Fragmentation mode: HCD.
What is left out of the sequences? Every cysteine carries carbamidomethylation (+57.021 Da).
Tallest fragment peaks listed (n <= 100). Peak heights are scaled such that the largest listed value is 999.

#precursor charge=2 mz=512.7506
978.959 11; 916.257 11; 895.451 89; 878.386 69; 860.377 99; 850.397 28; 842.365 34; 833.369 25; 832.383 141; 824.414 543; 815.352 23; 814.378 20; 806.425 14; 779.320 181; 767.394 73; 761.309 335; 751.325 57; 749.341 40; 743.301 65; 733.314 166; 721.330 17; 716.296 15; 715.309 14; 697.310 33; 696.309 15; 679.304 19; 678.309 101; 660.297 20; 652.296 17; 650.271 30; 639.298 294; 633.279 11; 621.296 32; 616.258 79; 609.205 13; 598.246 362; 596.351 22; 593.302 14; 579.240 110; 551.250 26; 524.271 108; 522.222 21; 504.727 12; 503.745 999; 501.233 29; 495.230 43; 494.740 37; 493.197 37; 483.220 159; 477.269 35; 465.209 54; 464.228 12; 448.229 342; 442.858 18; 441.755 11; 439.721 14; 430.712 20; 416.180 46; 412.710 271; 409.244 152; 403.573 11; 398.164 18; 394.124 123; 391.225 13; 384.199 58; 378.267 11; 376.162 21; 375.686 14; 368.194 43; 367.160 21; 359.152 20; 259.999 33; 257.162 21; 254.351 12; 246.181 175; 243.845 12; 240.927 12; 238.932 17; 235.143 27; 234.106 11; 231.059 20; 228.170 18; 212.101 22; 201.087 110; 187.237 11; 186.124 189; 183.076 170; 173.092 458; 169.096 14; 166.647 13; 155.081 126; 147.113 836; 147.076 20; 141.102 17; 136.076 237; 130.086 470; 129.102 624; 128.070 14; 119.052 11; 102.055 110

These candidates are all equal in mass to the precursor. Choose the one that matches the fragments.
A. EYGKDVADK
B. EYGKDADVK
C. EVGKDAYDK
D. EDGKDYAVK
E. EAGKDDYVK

Candidate E.

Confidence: confident, 99%
Matched peaks: 147.113: y(1); 246.181: y(2); 409.244: y(3); 524.271: y(4); 639.298: y(5); 767.394: y(6); 384.199: y(6)²⁺; 824.414: y(7); 412.710: y(7)²⁺; 895.451: y(8); 448.229: y(8)²⁺; 201.087: b(2); 501.233: b(5); 616.258: b(6); 779.320: b(7); 878.386: b(8); 129.102: y(1)-H2O; 130.086: y(1)-NH3; 228.170: y(2)-H2O; 375.686: y(6)-NH3²⁺; 183.076: b(2)-H2O; 368.194: b(4)-H2O; 483.220: b(5)-H2O; 598.246: b(6)-H2O; 761.309: b(7)-H2O; 860.377: b(8)-H2O; 102.055: a(1); 173.092: a(2); 751.325: a(7); 850.397: a(8); 503.745: precursor-H2O²⁺; 186.124: GK internal; 231.059: DD internal; 257.162: AGK internal; 394.124: DDY internal; 416.180: GKDD internal; 522.222: KDDY internal; 136.076: immonium Y